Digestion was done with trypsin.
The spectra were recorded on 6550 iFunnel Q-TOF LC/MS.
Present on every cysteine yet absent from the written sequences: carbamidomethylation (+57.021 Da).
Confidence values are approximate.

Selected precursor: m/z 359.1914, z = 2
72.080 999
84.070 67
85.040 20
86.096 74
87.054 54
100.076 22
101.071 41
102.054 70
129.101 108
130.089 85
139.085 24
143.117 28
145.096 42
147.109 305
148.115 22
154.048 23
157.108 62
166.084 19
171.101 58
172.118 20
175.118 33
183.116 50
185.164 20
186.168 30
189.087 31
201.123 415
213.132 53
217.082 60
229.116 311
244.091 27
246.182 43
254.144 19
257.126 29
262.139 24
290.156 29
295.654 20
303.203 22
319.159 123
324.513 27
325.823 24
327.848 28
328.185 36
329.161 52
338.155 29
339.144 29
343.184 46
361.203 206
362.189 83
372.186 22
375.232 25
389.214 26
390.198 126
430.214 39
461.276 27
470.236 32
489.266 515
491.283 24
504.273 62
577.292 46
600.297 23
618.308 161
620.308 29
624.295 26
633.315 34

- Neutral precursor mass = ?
  716.368 Da. Working: subtract the proton mass 1.00728 from the m/z, then multiply by 2.

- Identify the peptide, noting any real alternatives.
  {"VEVAGDK": "near certain"}

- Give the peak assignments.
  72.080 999 Imm-V
84.070 67 unassigned
85.040 20 unassigned
86.096 74 unassigned
87.054 54 unassigned
100.076 22 unassigned
101.071 41 unassigned
102.054 70 Imm-E
129.101 108 y1-H2O
130.089 85 unassigned
139.085 24 unassigned
143.117 28 unassigned
145.096 42 unassigned
147.109 305 unassigned
148.115 22 unassigned
154.048 23 unassigned
157.108 62 unassigned
166.084 19 unassigned
171.101 58 unassigned
172.118 20 unassigned
175.118 33 unassigned
183.116 50 unassigned
185.164 20 unassigned
186.168 30 unassigned
189.087 31 unassigned
201.123 415 a2
213.132 53 unassigned
217.082 60 unassigned
229.116 311 b2
244.091 27 int. AGD
246.182 43 unassigned
254.144 19 unassigned
257.126 29 unassigned
262.139 24 y2
290.156 29 unassigned
295.654 20 unassigned
303.203 22 unassigned
319.159 123 y3
324.513 27 unassigned
325.823 24 unassigned
327.848 28 unassigned
328.185 36 b3
329.161 52 unassigned
338.155 29 unassigned
339.144 29 unassigned
343.184 46 unassigned
361.203 206 unassigned
362.189 83 unassigned
372.186 22 y4-H2O
375.232 25 unassigned
389.214 26 unassigned
390.198 126 y4
430.214 39 unassigned
461.276 27 unassigned
470.236 32 unassigned
489.266 515 y5
491.283 24 unassigned
504.273 62 unassigned
577.292 46 unassigned
600.297 23 y6-H2O
618.308 161 y6
620.308 29 unassigned
624.295 26 unassigned
633.315 34 unassigned